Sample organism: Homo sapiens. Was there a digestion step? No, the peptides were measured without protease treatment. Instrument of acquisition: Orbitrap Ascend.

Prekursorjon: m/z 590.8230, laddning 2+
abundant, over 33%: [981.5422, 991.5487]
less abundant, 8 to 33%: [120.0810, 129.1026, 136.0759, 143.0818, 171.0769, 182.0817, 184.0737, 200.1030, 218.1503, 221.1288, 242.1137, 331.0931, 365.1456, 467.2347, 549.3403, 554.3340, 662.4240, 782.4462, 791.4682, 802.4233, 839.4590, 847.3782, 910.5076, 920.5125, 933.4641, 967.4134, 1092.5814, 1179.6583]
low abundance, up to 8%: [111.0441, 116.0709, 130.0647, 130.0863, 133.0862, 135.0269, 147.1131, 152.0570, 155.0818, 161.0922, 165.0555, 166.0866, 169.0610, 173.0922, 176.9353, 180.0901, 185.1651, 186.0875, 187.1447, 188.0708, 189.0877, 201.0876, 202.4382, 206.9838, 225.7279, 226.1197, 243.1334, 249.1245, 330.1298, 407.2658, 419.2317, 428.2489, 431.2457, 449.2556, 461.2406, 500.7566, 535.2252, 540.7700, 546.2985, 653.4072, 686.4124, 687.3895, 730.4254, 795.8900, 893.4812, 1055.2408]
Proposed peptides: {"AQAQEVFFLK": "99%"}
Formula: C56H85N13O15
Calculated monoisotopic mass: 1179.6288 Da
Precursor error: +2.2 ppm
Cleavages seen: 7 of 9
Protein match: Programmed cell death 6-interacting protein (PDCD6IP, Q8WUM4)
Residues: 193-202
Organism: Homo sapiens
Stretches of unproven order: A1-Q2, F8-L9
Interpreted peaks:
* 120.08 = immonium F
* 129.10 = y1-H2O
* 130.09 = y1-NH3
* 147.11 = y1
* 200.10 = b2
* 407.27 = y3
* 546.30 = y9-H2O 2+
* 554.33 = y4
* 653.41 = y5
* 782.45 = y6
* 893.48 = y7-NH3
* 910.51 = y7
* 981.54 = y8
* 1092.58 = y9-NH3